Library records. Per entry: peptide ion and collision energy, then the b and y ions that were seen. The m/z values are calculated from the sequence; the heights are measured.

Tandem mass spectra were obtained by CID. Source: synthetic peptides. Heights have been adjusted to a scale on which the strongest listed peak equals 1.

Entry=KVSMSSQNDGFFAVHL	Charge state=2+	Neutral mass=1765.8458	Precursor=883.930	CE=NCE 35
269.161	0.18 [y2]
315.203	0.01 [b3]
368.229	0.05 [y3]
439.266	0.09 [y4]
446.243	0.03 [b4]
453.229	0.01 [y8^2]
489.221	0.02 [b9^2]
510.251	0.02 [y9^2]
533.275	0.05 [b5]
574.280	0.02 [y10^2]
586.335	0.10 [y5]
591.266	0.03 [b11^2]
620.307	0.05 [b6]
661.312	0.03 [y12^2]
664.801	0.04 [b12^2]
700.319	0.06 [b13^2]
726.832	0.09 [y13^2]
733.403	0.07 [y6]
748.366	0.11 [b7]
749.853	0.03 [b14^2]
770.348	0.14 [y14^2]
790.425	0.41 [y7]
818.383	1.00 [b15^2]
819.883	0.08 [y15^2]
862.409	0.14 [b8]
905.452	0.10 [y8]
977.436	0.39 [b9]
1019.495	0.12 [y9]
1034.457	0.08 [b10]
1147.553	0.10 [y10]
1181.526	0.13 [b11]
1234.585	0.13 [y11]
1321.617	0.13 [y12]
1328.594	0.11 [b12]
1399.631	0.14 [b13]
1452.658	0.05 [y13]
1498.699	0.66 [b14]
1539.690	0.12 [y14]
1638.758	0.03 [y15]

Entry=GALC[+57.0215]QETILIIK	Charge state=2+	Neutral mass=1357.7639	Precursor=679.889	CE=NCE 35
242.150	0.07 [b3]
260.197	0.22 [y2]
373.281	0.23 [y3]
402.181	0.08 [b4]
486.365	0.39 [y4]
530.239	0.06 [b5]
559.318	0.68 [y9^2]
599.449	0.11 [y5]
615.860	1.00 [y10^2]
651.378	0.10 [y11^2]
659.282	0.10 [b6]
700.497	0.23 [y6]
760.329	0.05 [b7]
829.539	0.33 [y7]
873.413	0.19 [b8]
957.598	0.49 [y8]
986.498	0.22 [b9]
1099.582	0.38 [b10]
1117.629	0.25 [y9]
1212.666	0.22 [b11]
1230.713	0.02 [y10]

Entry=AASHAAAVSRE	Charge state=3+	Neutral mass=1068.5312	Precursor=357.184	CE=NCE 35
143.081	0.09 [b2]
148.060	0.02 [y1]
196.100	0.02 [y3^2]
245.635	0.14 [y4^2]
255.127	0.06 [b6^2]
281.153	0.04 [y5^2]
290.646	0.10 [b7^2]
304.162	0.03 [y2]
340.180	0.14 [b8^2]
391.194	0.39 [y3]
438.210	0.03 [b5]
461.746	0.12 [b10^2]
464.236	1.00 [y9^2]
490.262	0.16 [y4]
499.754	0.16 [y10^2]
509.247	0.08 [b6]
561.299	0.08 [y5]
580.284	0.16 [b7]

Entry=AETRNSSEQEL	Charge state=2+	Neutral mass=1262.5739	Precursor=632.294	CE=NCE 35
201.087	0.03 [b2]
261.145	0.06 [y2]
302.135	0.02 [b3]
373.675	0.02 [b7^2]
389.203	0.15 [y3]
458.236	0.12 [b4]
502.226	0.16 [b9^2]
518.246	0.05 [y4]
532.254	0.08 [y9^2]
566.747	1.00 [b10^2]
572.279	0.08 [b5]
596.776	0.04 [y10^2]
605.278	0.12 [y5]
659.311	0.12 [b6]
692.310	0.03 [y6]
746.343	0.14 [b7]
806.353	0.06 [y7]
875.385	0.32 [b8]
1003.444	0.41 [b9]
1063.501	0.05 [y9]
1132.487	0.02 [b10]

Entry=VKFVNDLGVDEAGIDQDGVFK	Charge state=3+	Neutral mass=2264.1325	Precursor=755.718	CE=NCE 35
294.181	0.17 [y2]
294.679	0.04 [b5^2]
375.239	0.04 [b3]
393.250	0.02 [y3]
404.695	0.01 [y7^2]
437.245	0.01 [b8^2]
450.271	0.07 [y4]
461.237	0.11 [y8^2]
474.307	0.04 [b4]
486.779	0.03 [b9^2]
489.748	0.07 [y9^2]
525.267	0.15 [y10^2]
544.293	0.05 [b10^2]
565.298	0.11 [y5]
588.350	0.05 [b5]
589.788	0.11 [y11^2]
608.814	0.18 [b11^2]
644.333	0.41 [b12^2]
647.302	0.05 [y12^2]
672.843	0.14 [b13^2]
693.357	0.16 [y6]
696.836	0.01 [y13^2]
703.377	0.06 [b6]
725.346	0.13 [y14^2]
729.385	0.45 [b14^2]
781.888	0.04 [y15^2]
786.899	0.23 [b15^2]
808.384	1.00 [y7]
816.461	0.10 [b7]
839.402	0.04 [y16^2]
850.928	0.03 [b16^2]
873.483	0.07 [b8]
896.423	0.06 [y17^2]
908.442	0.11 [b17^2]
921.468	0.22 [y8]
936.952	0.03 [b18^2]
945.958	0.03 [y18^2]
972.551	0.21 [b9]
978.489	0.91 [y9]
986.487	0.32 [b19^2]
1019.492	0.03 [y19^2]
1049.526	0.12 [y10]
1060.021	0.23 [b20^2]
1087.578	0.07 [b10]
1178.569	0.03 [y11]
1216.621	0.11 [b11]
1287.658	0.07 [b12]
1293.596	0.04 [y12]
1344.679	0.05 [b13]

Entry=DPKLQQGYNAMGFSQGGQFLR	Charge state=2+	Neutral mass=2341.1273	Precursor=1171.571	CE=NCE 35
892.464	0.02 [y8]
1065.531	0.05 [y19^2]
1096.553	0.02 [y10]
1114.057	1.00 [y20^2]
1115.548	0.34 [b10]
1227.594	0.01 [y11]
1298.631	0.01 [y12]

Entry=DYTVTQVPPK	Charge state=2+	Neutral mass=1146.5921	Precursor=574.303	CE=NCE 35
244.166	0.06 [y2]
279.098	0.07 [b2]
341.218	1.00 [y3]
380.145	0.09 [b3]
435.258	0.04 [y8^2]
440.287	0.13 [y4]
479.214	0.09 [b4]
516.790	0.04 [y9^2]
568.345	0.04 [y5]
669.393	0.31 [y6]
708.320	0.07 [b6]
768.461	0.14 [y7]
807.388	0.81 [b7]
869.509	0.29 [y8]
904.441	0.03 [b8]
1001.494	0.01 [b9]

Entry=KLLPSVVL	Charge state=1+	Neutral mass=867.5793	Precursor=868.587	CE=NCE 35
355.270	0.19 [b3]
452.323	0.01 [b4]
514.324	0.58 [y5]
539.355	0.03 [b5]
627.408	0.17 [y6]
638.424	0.75 [b6]
737.492	1.00 [b7]
740.492	0.03 [y7]

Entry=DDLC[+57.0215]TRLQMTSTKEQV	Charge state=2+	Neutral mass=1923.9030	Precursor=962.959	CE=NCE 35
344.145	0.03 [b3]
462.229	0.03 [y8^2]
501.737	0.03 [b8^2]
503.282	0.07 [y4]
504.176	0.05 [b4]
526.258	0.03 [y9^2]
567.258	0.05 [b9^2]
604.330	0.14 [y5]
605.224	0.05 [b5]
617.781	0.12 [b10^2]
661.297	0.08 [b11^2]
691.362	0.14 [y6]
711.821	0.10 [b12^2]
761.325	0.15 [b6]
775.869	0.07 [b13^2]
791.390	0.20 [y13^2]
792.410	0.25 [y7]
840.390	0.71 [b14^2]
847.932	0.93 [y14^2]
874.409	0.27 [b7]
904.419	1.00 [b15^2]
905.445	0.92 [y15^2]
923.450	0.20 [y8]
1002.467	0.36 [b8]
1051.509	0.03 [y9]
1133.508	0.32 [b9]
1164.593	0.05 [y10]
1234.555	0.31 [b10]
1320.694	0.08 [y11]
1321.588	0.19 [b11]
1421.742	0.05 [y12]
1422.635	0.22 [b12]
1550.730	0.15 [b13]
1679.773	0.03 [b14]

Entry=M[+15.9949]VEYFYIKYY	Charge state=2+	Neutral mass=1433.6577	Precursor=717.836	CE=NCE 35
247.111	0.09 [b2]
345.145	0.36 [y2]
375.197	0.02 [y5^2]
376.154	0.15 [b3]
448.731	0.01 [y6^2]
473.239	0.62 [y3]
530.263	0.02 [y7^2]
539.217	0.12 [b4]
545.768	0.09 [b8^2]
586.324	0.27 [y4]
627.299	0.58 [b9^2]
644.318	0.05 [y9^2]
686.285	0.35 [b5]
749.387	0.25 [y5]
849.349	0.26 [b6]
896.455	0.24 [y6]
962.433	1.00 [b7]
1059.519	0.24 [y7]
1090.528	0.44 [b8]
1188.561	0.20 [y8]
1253.591	0.17 [b9]
1287.630	0.01 [y9]

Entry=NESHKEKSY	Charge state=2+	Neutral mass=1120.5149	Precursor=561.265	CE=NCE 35
244.093	0.14 [b2]
269.113	0.68 [y2]
363.164	0.11 [b6^2]
396.206	0.07 [y6^2]
397.208	0.36 [y3]
427.212	0.57 [b7^2]
439.722	1.00 [y7^2]
468.184	0.21 [b4]
470.728	0.71 [b8^2]
504.243	0.25 [y8^2]
526.251	0.21 [y4]
596.279	0.14 [b5]
654.346	0.18 [y5]
725.321	0.25 [b6]
791.405	0.18 [y6]
853.416	0.25 [b7]
878.437	0.54 [y7]
940.448	0.07 [b8]